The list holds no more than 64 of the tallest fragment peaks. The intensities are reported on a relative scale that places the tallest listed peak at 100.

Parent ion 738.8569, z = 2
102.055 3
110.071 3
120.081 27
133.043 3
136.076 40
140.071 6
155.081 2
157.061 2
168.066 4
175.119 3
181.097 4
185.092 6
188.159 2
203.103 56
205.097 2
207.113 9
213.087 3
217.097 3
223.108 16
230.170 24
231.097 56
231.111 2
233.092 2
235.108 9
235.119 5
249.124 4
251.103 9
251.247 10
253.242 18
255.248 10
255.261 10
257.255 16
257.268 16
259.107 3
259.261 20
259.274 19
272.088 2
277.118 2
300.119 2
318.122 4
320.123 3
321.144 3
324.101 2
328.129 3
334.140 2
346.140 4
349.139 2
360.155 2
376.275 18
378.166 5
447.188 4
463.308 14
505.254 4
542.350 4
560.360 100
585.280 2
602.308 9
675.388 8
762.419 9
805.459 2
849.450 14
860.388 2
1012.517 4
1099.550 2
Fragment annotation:
- 102.055: E immonium
- 120.081: F immonium
- 136.076: Y immonium
- 185.092: internal PS
- 203.103: a2
- 207.113: internal FS-CO
- 213.087: b2-H2O
- 217.097: internal FS-H2O
- 223.108: internal SY-CO
- 230.170: whole tag
- 231.097: b2
- 233.092: internal SY-H2O
- 235.108: internal FS
- 249.124: internal EF-CO
- 251.103: internal SY
- 259.107: internal EF-H2O
- 277.118: internal EF
- 300.119: internal SDP
- 360.155: b3-H2O
- 376.275: y1
- 378.166: b3
- 447.188: b4-H2O
- 463.308: y2
- 542.350: y3-H2O
- 560.360: y3
- 675.388: y4
- 762.419: y5
- 849.450: y6
- 1012.517: y7
- 1099.550: y8
Peptide candidates:
- TEFSYSSDPSK(+229.16) (prob. 99%)
Molecular formula: C62[13C]4H98N13[15N]O24
Precursor mass error: +0.6 ppm
Backbone bonds with an ion: 9 of 10
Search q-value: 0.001
Species: Mytilus galloprovincialis
Order taken from the database: T1-E2

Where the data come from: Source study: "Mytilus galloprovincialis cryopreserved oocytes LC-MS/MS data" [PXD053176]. The sample was sourced from Mytilus galloprovincialis. The study tests how two cryoprotectants, dimethyl sulfoxide and ethylene glycol, affect Mediterranean mussel oocytes, either alone with flash freezing or followed by monitored slow freezing, against seawater controls. Oocytes from four females were split into five treatments. The 20 samples were TMT-labelled and pooled, so each run holds a mix of conditions. The sample: material: oocytes; multiplexed conditions: seawater control, DMSO 1.5 M, ethylene glycol 1.5 M, each cryoprotectant with flash freezing or monitored slow freezing; fraction: 1. For digestion, trypsin was used. The instrument in this experiment was LTQ Orbitrap Elite.